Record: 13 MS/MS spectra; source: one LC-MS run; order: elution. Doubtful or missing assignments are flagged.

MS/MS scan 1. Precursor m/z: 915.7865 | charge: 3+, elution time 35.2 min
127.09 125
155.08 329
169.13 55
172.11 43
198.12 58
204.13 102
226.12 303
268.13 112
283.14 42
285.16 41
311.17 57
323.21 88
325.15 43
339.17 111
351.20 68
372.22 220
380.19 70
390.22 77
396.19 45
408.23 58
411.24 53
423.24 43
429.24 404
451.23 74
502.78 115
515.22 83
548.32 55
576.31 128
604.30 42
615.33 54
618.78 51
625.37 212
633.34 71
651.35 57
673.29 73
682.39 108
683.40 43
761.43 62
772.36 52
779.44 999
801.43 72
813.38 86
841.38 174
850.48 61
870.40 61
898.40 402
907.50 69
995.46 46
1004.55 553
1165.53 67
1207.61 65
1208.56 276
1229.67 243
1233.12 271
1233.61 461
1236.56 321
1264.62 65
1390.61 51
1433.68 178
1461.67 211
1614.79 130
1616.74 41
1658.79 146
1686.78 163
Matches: not identified

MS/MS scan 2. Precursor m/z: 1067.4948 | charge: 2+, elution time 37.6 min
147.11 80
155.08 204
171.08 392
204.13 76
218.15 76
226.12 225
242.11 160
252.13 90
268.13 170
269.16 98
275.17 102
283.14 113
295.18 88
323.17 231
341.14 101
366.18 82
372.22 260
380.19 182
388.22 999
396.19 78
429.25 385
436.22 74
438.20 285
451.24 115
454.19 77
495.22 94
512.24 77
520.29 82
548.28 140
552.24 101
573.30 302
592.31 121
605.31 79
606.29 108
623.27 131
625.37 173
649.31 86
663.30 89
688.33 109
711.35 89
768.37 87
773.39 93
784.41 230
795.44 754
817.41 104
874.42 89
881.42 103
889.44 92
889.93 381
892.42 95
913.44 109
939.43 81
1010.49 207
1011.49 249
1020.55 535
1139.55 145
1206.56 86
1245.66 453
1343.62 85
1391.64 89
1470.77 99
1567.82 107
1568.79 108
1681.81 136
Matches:
* GEP(+15.99)GPP(+15.99)GPAGFAGPPGADGQP(+15.99)GAK	outside chance
* GEPGPP(+15.99)GP(+15.99)AGFAGPPGADGQP(+15.99)GAK	outside chance
These differ only in where the modification sits.
Peak assignments for the first candidate: 147.11 is y1, 218.15 is y2, 226.12 is GPA internal, 242.11 is P(+15.99)GA internal, 252.13 is GPP internal, 268.13 is P(+15.99)GP internal, 275.17 is y3, 283.14 is GPAG internal, 323.17 is AGPP internal, 341.14 is PGAD internal, 388.22 is y4, 396.19 is P(+15.99)GPAG internal, 438.20 is P(+15.99)GPP(+15.99)G internal, 454.19 is b5, 495.22 is PPGADG internal, 573.30 is y6, 663.30 is y15-NH3²⁺, 688.33 is y7, 889.44 is y20²⁺, 913.44 is y10, 1010.49 is y11, 1011.49 is y11 13C

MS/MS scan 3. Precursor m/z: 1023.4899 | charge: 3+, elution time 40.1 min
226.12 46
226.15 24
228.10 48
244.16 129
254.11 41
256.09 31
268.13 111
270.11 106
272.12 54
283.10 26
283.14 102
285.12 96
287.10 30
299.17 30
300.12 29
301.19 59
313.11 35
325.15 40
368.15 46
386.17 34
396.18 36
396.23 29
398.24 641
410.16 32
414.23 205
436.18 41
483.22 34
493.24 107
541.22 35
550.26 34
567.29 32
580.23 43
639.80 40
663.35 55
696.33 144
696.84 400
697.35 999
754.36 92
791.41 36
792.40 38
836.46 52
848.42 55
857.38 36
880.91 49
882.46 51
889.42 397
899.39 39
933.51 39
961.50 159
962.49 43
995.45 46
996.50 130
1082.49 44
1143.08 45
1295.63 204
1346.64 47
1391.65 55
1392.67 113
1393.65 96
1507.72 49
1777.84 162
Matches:
* GDTGPP(+15.99)GPQGLQGLP(+15.99)GTGGPP(+15.99)GENGKP(+15.99)GEPGPK	outside chance
* GDTGPP(+15.99)GPQGLQGLP(+15.99)GTGGPP(+15.99)GENGKPGEP(+15.99)GPK	outside chance
These differ only in where the modification sits.
Peak assignments for the first candidate: 226.12 is PQ internal, 226.15 is y2-H2O, 244.16 is y2, 254.11 is P(+15.99)GT-H2O internal, 256.09 is b3-H2O, 268.13 is GPP(+15.99) internal, 272.12 is P(+15.99)GT internal, 283.14 is GPQ internal, 299.17 is QGL internal, 300.12 is P(+15.99)GE internal, 301.19 is y3, 313.11 is b4-H2O, 325.15 is GPP(+15.99)G internal, 386.17 is P(+15.99)GTGG internal, 396.18 is P(+15.99)GPQ internal, 398.24 is y4, 410.16 is b5-H2O, 483.22 is P(+15.99)GTGGP internal, 493.24 is PP(+15.99)GPQ internal, 541.22 is b6, 550.26 is PP(+15.99)GPQG internal, 580.23 is b7-H2O, 639.80 is y13-NH3²⁺, 696.84 is y14²⁺, 697.35 is y7, 880.91 is y19-NH3²⁺, 882.46 is y9, 889.42 is y19²⁺, 996.50 is y10, 1295.63 is y13, 1392.67 is y14, 1777.84 is y19

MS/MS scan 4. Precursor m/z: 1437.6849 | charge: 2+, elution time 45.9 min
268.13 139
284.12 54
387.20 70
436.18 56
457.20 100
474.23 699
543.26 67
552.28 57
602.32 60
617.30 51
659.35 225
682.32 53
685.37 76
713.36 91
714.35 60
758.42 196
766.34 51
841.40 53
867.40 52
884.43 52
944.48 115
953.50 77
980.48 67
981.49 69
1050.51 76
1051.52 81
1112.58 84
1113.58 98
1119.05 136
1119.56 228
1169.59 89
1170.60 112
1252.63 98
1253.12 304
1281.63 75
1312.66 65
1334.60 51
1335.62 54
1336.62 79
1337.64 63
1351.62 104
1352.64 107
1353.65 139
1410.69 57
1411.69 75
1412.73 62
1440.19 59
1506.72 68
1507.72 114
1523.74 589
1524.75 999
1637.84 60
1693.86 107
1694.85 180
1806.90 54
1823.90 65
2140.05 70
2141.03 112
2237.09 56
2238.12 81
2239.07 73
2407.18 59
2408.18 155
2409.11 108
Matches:
* GEQGPP(+15.99)GPP(+15.99)GFQGLP(+15.99)GPSGPAGEVGKP(+15.99)GER	outside chance
Peak assignments: 268.13 is GPP(+15.99) internal, 457.20 is y4-NH3, 474.23 is y4, 543.26 is PP(+15.99)GFQ internal, 602.32 is y5, 659.35 is y6, 758.42 is y7, 944.48 is y9, 1112.58 is y11, 1113.58 is y11 13C, 1169.59 is y12, 1170.60 is y12 13C, 1334.60 is b14-NH3, 1351.62 is b14, 1410.69 is y15, 1411.69 is y15 13C, 1506.72 is y16-NH3, 1507.72 is y16-NH3 13C, 1523.74 is y16, 1524.75 is y16 13C, 1693.86 is y18, 1694.85 is y18 13C

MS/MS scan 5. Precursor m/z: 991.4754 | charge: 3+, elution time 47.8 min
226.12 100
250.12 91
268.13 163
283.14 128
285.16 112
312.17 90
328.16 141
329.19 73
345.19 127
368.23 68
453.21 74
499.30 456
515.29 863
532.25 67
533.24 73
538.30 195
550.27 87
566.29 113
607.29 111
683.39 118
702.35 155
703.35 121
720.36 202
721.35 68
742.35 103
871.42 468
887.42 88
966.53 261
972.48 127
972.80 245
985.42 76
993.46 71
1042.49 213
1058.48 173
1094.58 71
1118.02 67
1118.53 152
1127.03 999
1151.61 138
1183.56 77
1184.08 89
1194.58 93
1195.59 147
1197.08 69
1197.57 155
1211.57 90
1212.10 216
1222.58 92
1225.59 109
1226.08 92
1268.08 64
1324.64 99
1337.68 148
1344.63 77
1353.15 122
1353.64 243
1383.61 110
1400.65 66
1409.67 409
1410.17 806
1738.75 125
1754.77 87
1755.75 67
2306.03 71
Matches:
* GPP(+15.99)GPQGLP(+15.99)GLAGTAGEP(+15.99)GRDGNPGSDGLP(+15.99)GR	outside chance
* GPP(+15.99)GPQGLP(+15.99)GLAGTAGEP(+15.99)GRDGNP(+15.99)GSDGLPGR	outside chance
These differ only in where the modification sits.
Peak assignments for the first candidate: 226.12 is PQ internal, 250.12 is b3-H2O, 268.13 is b3, 283.14 is GPQ internal, 328.16 is y3-NH3, 345.19 is y3, 453.21 is P(+15.99)GPQG internal, 515.29 is y5, 532.25 is b6-H2O, 533.24 is b6-NH3, 550.27 is b6, 566.29 is P(+15.99)GPQGL internal, 607.29 is b7, 702.35 is b8-H2O, 703.35 is b8-NH3, 720.36 is b8, 742.35 is y15²⁺, 871.42 is y9, 1042.49 is y11, 1118.02 is y24-H2O²⁺, 1118.53 is y24-H2O²⁺ 13C, 1127.03 is y24²⁺, 1183.56 is y25²⁺, 1212.10 is y26²⁺, 1324.64 is y28²⁺, 1344.63 is y29-NH3²⁺, 1353.15 is y29²⁺, 1353.64 is y29²⁺ 13C, 1400.65 is y30-H2O²⁺, 1409.67 is y30²⁺, 1410.17 is y30²⁺ 13C

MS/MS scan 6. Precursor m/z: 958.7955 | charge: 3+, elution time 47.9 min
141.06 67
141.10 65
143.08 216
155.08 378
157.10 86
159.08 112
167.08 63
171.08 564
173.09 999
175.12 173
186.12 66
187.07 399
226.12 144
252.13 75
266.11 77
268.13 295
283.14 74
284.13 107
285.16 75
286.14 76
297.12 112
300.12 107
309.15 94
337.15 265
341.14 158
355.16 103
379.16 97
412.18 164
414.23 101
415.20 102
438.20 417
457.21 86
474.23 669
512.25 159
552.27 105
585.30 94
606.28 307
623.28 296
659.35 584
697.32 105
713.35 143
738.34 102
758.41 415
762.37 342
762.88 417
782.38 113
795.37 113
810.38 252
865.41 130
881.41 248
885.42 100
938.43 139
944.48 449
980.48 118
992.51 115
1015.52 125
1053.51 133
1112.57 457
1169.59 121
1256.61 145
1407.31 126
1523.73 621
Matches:
* GEQGPP(+15.99)GPP(+15.99)GFQGLP(+15.99)GPSGPAGEVGKP(+15.99)GER	outside chance
* GEQGPPGP(+15.99)P(+15.99)GFQGLP(+15.99)GPSGPAGEVGKP(+15.99)GER	outside chance
These differ only in where the modification sits.
Peak assignments for the first candidate: 159.08 is a2, 175.12 is y1, 187.07 is b2, 226.12 is GPA internal, 268.13 is GPP(+15.99) internal, 283.14 is QGP internal, 286.14 is GEV internal, 297.12 is b3-H2O, 300.12 is P(+15.99)GE internal, 355.16 is P(+15.99)GPS internal, 412.18 is EQGP internal, 414.23 is EVGK internal, 415.20 is PP(+15.99)GF internal, 438.20 is P(+15.99)GPP(+15.99)G internal, 457.21 is y4-NH3, 474.23 is y4, 585.30 is y12²⁺, 659.35 is y6, 758.41 is y7, 762.37 is y16²⁺, 762.88 is y16²⁺ 13C, 944.48 is y9, 1015.52 is y10, 1112.57 is y11, 1169.59 is y12, 1256.61 is y13, 1523.73 is y16

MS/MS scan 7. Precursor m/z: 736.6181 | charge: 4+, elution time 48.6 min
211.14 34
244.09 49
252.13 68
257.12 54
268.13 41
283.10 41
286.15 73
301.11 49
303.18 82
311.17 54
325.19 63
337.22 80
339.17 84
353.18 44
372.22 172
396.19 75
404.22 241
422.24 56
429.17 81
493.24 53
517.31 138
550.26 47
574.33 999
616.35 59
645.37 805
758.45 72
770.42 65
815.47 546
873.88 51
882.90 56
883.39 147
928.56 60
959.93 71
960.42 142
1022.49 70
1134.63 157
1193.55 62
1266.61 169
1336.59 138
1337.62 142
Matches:
* GDAGQP(+15.99)GEKGSP(+15.99)GAQGPP(+15.99)GAPGPLGIAGITGAR	outside chance
* GDAGQP(+15.99)GEKGSPGAQGPP(+15.99)GAP(+15.99)GPLGIAGITGAR	outside chance
* GDAGQPGEKGSP(+15.99)GAQGPP(+15.99)GAP(+15.99)GPLGIAGITGAR	outside chance
* GDAGQP(+15.99)GEKGSP(+15.99)GAQGPPGAP(+15.99)GPLGIAGITGAR	outside chance
These differ only in where the modification sits.
Peak assignments for the first candidate: 211.14 is PL internal, 244.09 is b3, 252.13 is PGP internal, 257.12 is AGQ internal, 268.13 is GPP(+15.99) internal, 283.10 is b4-H2O, 286.15 is y3-NH3, 301.11 is b4, 303.18 is y3, 325.19 is GPLG internal, 339.17 is PP(+15.99)GA internal, 396.19 is QGPP(+15.99) internal, 404.22 is y4, 422.24 is PGPLG internal, 429.17 is b5, 493.24 is PP(+15.99)GAPG internal, 517.31 is y5, 574.33 is y6, 645.37 is y7, 758.45 is y8, 815.47 is y9, 873.88 is b20-H2O²⁺, 928.56 is y10, 959.93 is b22²⁺, 960.42 is b22²⁺ 13C

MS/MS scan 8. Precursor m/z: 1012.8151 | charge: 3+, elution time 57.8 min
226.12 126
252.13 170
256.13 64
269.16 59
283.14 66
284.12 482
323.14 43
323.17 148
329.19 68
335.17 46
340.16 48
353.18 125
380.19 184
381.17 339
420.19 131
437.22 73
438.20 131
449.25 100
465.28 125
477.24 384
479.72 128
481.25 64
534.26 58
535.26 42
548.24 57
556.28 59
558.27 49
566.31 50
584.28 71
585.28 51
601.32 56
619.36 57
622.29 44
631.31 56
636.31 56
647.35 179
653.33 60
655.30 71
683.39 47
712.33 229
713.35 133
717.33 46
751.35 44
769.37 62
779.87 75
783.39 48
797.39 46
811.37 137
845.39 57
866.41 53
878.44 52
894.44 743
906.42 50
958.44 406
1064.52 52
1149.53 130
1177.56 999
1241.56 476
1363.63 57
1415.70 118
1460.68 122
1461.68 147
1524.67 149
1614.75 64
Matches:
* GLPGPPGAPGPQGFQGPPGEPGEP(+15.99)GASGPM(+15.99)GPR	outside chance
* GLPGPPGAPGPQGFQGPPGEPGEP(+15.99)GASGP(+15.99)MGPR	outside chance
These differ only in where the modification sits.
Peak assignments for the first candidate: 226.12 is PGA internal, 252.13 is PGP internal, 283.14 is GPQ internal, 284.12 is PGE internal, 323.17 is PPGA internal, 329.19 is y3, 380.19 is PGPQ internal, 381.17 is PPGE internal, 437.22 is PGPQG internal, 438.20 is PGEPG internal, 477.24 is PGPPGA internal, 479.72 is y10²⁺, 584.28 is PGPQGF internal, 619.36 is a8, 647.35 is b8, 653.33 is y7-CH4SO, 717.33 is y7, 811.37 is y17²⁺, 845.39 is y9, 894.44 is y10-CH4SO, 958.44 is y10, 1177.56 is y13-CH4SO, 1241.56 is y13, 1363.63 is y15-CH4SO, 1415.70 is b16, 1460.68 is y16-CH4SO, 1461.68 is y16-CH4SO 13C, 1524.67 is y16, 1614.75 is y18-CH4SO

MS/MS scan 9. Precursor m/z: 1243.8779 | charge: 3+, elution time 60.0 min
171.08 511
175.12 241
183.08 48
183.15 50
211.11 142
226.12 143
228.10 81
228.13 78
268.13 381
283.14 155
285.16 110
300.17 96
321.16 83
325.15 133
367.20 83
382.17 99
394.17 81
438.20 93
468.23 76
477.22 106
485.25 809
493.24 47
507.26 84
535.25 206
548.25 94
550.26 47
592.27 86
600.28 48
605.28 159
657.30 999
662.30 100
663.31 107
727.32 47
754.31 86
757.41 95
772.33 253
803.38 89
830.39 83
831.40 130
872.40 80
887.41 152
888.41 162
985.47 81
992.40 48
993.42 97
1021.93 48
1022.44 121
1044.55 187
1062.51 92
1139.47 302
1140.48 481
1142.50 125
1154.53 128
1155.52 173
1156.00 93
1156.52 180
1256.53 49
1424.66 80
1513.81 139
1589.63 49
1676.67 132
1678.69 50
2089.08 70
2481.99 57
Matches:
* GPQGHQGPAGP(+15.99)PGPP(+15.99)GPP(+15.99)GP(+15.99)PGVSGGGYDFGYDGDFYR	outside chance
* GPQGHQGPAGP(+15.99)PGPP(+15.99)GP(+15.99)P(+15.99)GPPGVSGGGYDFGYDGDFYR	outside chance
* GPQGHQGPAGPP(+15.99)GPPGP(+15.99)P(+15.99)GP(+15.99)PGVSGGGYDFGYDGDFYR	outside chance
* GPQGHQGPAGP(+15.99)PGPPGPP(+15.99)GP(+15.99)P(+15.99)GVSGGGYDFGYDGDFYR	outside chance
These differ only in where the modification sits.
Peak assignments for the first candidate: 171.08 is GP(+15.99) internal, 175.12 is y1, 211.11 is P(+15.99)P internal, 226.12 is PQ internal, 268.13 is GP(+15.99)P internal, 283.14 is b3, 321.16 is y2-NH3, 325.15 is GP(+15.99)PG internal, 367.20 is P(+15.99)PGV internal, 438.20 is P(+15.99)GPP(+15.99)G internal, 468.23 is y3-NH3, 477.22 is b5, 485.25 is y3, 493.24 is PAGP(+15.99)PG internal, 535.25 is P(+15.99)PGPP(+15.99)G internal, 548.25 is PQGHQ internal, 600.28 is y4, 605.28 is b6, 657.30 is y5, 662.30 is b7, 754.31 is y6-H2O, 772.33 is y6, 830.39 is b9, 887.41 is b10, 888.41 is b10 13C, 992.40 is y8, 1139.47 is y9, 1154.53 is b13

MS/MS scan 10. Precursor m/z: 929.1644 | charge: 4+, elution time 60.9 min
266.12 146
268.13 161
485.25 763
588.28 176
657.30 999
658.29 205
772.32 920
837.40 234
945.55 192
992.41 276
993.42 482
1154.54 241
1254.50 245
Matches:
* GPQGHQGPAGPP(+15.99)GP(+15.99)P(+15.99)GPPGPPGVSGGGYDFGYDGDFYR	outside chance
* GP(+15.99)QGHQGPAGPPGPP(+15.99)GPP(+15.99)GPPGVSGGGYDFGYDGDFYR	outside chance
* GP(+15.99)QGHQGPAGPPGPP(+15.99)GPPGPP(+15.99)GVSGGGYDFGYDGDFYR	outside chance
These differ only in where the modification sits.
Peak assignments for the first candidate: 266.12 is b3-NH3, 268.13 is GPP(+15.99) internal, 485.25 is y3, 657.30 is y5, 772.32 is y6, 992.41 is y8, 1154.54 is b13, 1254.50 is y10

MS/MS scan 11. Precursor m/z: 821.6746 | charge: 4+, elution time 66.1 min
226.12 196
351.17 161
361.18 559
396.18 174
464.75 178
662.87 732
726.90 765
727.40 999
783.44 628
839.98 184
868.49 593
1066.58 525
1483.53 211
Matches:
* GPSGEAGTAGPP(+15.99)GTP(+15.99)GPQGLLGAP(+15.99)GILGLPGSRGER	outside chance
Peak assignments: 226.12 is PQ internal, 361.18 is y3, 464.75 is y9²⁺, 662.87 is y13²⁺, 726.90 is y15²⁺, 727.40 is y15²⁺ 13C, 783.44 is y16²⁺, 839.98 is y17²⁺, 868.49 is y18²⁺

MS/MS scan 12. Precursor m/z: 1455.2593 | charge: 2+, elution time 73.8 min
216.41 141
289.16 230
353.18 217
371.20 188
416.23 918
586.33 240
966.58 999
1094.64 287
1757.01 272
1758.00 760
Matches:
* GPSGEAGTAGPP(+15.99)GTPGPQGLLGAPGILGLPGSR	outside chance
Peak assignments: 353.18 is TPGP internal, 416.23 is y4, 586.33 is y6, 966.58 is y10, 1094.64 is y12, 1757.01 is y19

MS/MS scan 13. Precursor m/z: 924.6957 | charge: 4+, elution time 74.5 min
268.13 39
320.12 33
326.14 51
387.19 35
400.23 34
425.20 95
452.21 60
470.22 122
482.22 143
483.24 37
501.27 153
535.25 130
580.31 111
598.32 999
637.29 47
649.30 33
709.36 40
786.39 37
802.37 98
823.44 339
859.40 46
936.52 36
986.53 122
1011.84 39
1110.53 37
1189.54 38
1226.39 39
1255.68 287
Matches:
* TGDAGPVGPPGP(+15.99)P(+15.99)GPP(+15.99)GPPGPPSAGFDFSFLPQPPQEK	outside chance
* TGDAGPVGPPGP(+15.99)P(+15.99)GPPGPP(+15.99)GPPSAGFDFSFLPQPPQEK	outside chance
* TGDAGPVGPP(+15.99)GPP(+15.99)GP(+15.99)PGPPGPPSAGFDFSFLPQPPQEK	outside chance
These differ only in where the modification sits.
Peak assignments for the first candidate: 268.13 is PGP(+15.99) internal, 320.12 is GFD internal, 387.19 is y3-NH3, 452.21 is PPQE internal, 501.27 is y4, 535.25 is PPGP(+15.99)P(+15.99)G internal, 580.31 is y5-H2O, 598.32 is y5, 637.29 is b8-H2O, 709.36 is y6-NH3, 823.44 is y7, 936.52 is y8, 1189.54 is b14

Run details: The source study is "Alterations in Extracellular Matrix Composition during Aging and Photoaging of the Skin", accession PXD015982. organism=Homo sapiens. Sample conditions: material: skin, hip; extract: insoluble ECM fraction (CNBr digest). Protease: trypsin. Measured on LTQ Orbitrap Velos.